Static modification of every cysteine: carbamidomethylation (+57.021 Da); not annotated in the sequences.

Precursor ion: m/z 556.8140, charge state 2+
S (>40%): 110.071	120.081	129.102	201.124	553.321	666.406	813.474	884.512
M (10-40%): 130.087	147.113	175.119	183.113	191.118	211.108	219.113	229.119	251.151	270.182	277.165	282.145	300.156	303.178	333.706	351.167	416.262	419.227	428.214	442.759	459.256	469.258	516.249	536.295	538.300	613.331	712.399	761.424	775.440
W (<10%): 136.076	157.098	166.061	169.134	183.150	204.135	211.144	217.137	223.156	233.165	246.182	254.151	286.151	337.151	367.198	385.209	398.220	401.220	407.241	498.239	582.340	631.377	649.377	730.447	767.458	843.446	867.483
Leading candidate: EVAFIHIQR - 0.99
Modified residues: none; Theoretical neutral mass: 1111.6138 Da; Mass error: -0.3 ppm; Protein match: Apical junction component 1 homolog (AJM1, C9J069); Neutral mass: 1111.613 Da; Order not shown by the fragments: E1-V2
Peak assignments: 110.071 = imm. H | 120.081 = imm. F | 175.119 = y1 | 191.118 = internal-AF-CO | 201.124 = a2 | 211.108 = b2-H2O | 219.113 = internal-AF | 223.156 = internal-IH-CO | 229.119 = b2 | 251.151 = internal-IH | 277.165 = y4++ | 282.145 = b3-H2O | 286.151 = y2-NH3 | 300.156 = b3 | 303.178 = y2 | 333.706 = y5++ | 398.220 = internal-FIH | 407.241 = y6++ | 416.262 = y3 | 442.759 = y7++ | 469.258 = internal-AFIH | 536.295 = y4-NH3 | 553.321 = y4 | 649.377 = y5-NH3 | 666.406 = y5 | 813.474 = y6 | 867.483 = y7-NH3 | 884.512 = y7

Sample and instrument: The analysed material came from Homo sapiens. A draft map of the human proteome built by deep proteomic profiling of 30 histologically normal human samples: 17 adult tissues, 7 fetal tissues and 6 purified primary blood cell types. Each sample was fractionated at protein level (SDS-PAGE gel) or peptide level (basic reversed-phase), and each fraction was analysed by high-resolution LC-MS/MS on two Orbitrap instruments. Experimental condition: clinical group: histologically normal; time: adult; material: frontal cortex; extract: basic reversed-phase peptide fractionation; method: basic reversed-phase fractionation, LTQ Orbitrap Elite; fraction: 11. Digestion of the proteins employed trypsin. Fragmentation by HCD.